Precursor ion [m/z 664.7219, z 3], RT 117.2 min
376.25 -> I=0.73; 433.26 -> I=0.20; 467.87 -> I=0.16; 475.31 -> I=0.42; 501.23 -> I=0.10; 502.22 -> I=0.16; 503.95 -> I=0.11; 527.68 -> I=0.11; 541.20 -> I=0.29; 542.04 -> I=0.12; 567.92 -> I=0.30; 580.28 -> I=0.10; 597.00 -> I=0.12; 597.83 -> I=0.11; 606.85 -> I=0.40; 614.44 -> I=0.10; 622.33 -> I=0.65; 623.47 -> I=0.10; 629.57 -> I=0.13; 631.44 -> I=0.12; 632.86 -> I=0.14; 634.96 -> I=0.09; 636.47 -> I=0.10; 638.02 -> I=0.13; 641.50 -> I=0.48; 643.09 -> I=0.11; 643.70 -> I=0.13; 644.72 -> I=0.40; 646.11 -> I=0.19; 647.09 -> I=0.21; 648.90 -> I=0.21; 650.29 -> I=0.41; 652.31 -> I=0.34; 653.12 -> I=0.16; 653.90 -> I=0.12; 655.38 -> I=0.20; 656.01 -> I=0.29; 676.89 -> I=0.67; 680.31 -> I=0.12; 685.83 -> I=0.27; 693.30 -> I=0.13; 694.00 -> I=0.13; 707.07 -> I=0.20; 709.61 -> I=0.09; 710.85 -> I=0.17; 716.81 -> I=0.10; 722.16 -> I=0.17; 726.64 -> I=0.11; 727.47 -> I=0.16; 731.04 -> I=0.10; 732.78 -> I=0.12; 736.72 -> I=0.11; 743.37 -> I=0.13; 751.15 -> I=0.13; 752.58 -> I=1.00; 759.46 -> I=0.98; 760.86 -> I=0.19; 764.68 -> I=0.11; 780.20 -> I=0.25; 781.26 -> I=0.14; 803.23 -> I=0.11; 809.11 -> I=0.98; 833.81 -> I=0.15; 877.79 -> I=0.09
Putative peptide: (tmt)-HNLK(ac)LGFMSAFVK(tmt) (99%)
Molecular formula: C88[13C]8H152N20[15N]2O21S | Monoisotopic mass: 1991.1432 Da | Intensity explained: 38%
Explained peaks:
376.25 -> I=0.73 y1+; 433.26 -> I=0.20 ?; 467.87 -> I=0.16 b6++; 475.31 -> I=0.42 y2+; 501.23 -> I=0.10 ?; 502.22 -> I=0.16 ?; 503.95 -> I=0.11 ?; 527.68 -> I=0.11 ?; 541.20 -> I=0.29 ?; 542.04 -> I=0.12 ?; 567.92 -> I=0.30 ?; 580.28 -> I=0.10 ?; 597.00 -> I=0.12 ?; 597.83 -> I=0.11 ?; 606.85 -> I=0.40 b8++; 614.44 -> I=0.10 ?; 622.33 -> I=0.65 y3+; 623.47 -> I=0.10 y3+ isotope; 629.57 -> I=0.13 ?; 631.44 -> I=0.12 ?; 632.86 -> I=0.14 ?; 634.96 -> I=0.09 ?; 636.47 -> I=0.10 ?; 638.02 -> I=0.13 ?; 641.50 -> I=0.48 b9-H2O++; 643.09 -> I=0.11 ?; 643.70 -> I=0.13 ?; 644.72 -> I=0.40 ?; 646.11 -> I=0.19 ?; 647.09 -> I=0.21 ?; 648.90 -> I=0.21 ?; 650.29 -> I=0.41 b9++; 652.31 -> I=0.34 ?; 653.12 -> I=0.16 ?; 653.90 -> I=0.12 ?; 655.38 -> I=0.20 ?; 656.01 -> I=0.29 ?; 676.89 -> I=0.67 ?; 680.31 -> I=0.12 ?; 685.83 -> I=0.27 b10++; 693.30 -> I=0.13 y4+; 694.00 -> I=0.13 ?; 707.07 -> I=0.20 ?; 709.61 -> I=0.09 ?; 710.85 -> I=0.17 ?; 716.81 -> I=0.10 ?; 722.16 -> I=0.17 ?; 726.64 -> I=0.11 ?; 727.47 -> I=0.16 ?; 731.04 -> I=0.10 ?; 732.78 -> I=0.12 ?; 736.72 -> I=0.11 ?; 743.37 -> I=0.13 ?; 751.15 -> I=0.13 ?; 752.58 -> I=1.00 ?; 759.46 -> I=0.98 b11++; 760.86 -> I=0.19 ?; 764.68 -> I=0.11 ?; 780.20 -> I=0.25 ?; 781.26 -> I=0.14 ?; 803.23 -> I=0.11 ?; 809.11 -> I=0.98 b12++; 833.81 -> I=0.15 ?; 877.79 -> I=0.09 ?

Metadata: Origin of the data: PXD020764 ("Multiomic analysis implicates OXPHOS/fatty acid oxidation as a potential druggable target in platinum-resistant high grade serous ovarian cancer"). The sample derives from Homo sapiens. Sample details: material: cells; health: high grade serous ovarian cancer; extract: acetyl-lysine peptide enrichment (acetylome); multiplexed conditions: cell line pairs (platinum-sensitive and resistant), carboplatin 8 h, 24 h or vehicle, plus bridge channel. Proteolysis was carried out with trypsin. Instrument and fragmentation method: Orbitrap Fusion, CID. MS2 resolution: low (0.5 m/z tolerance).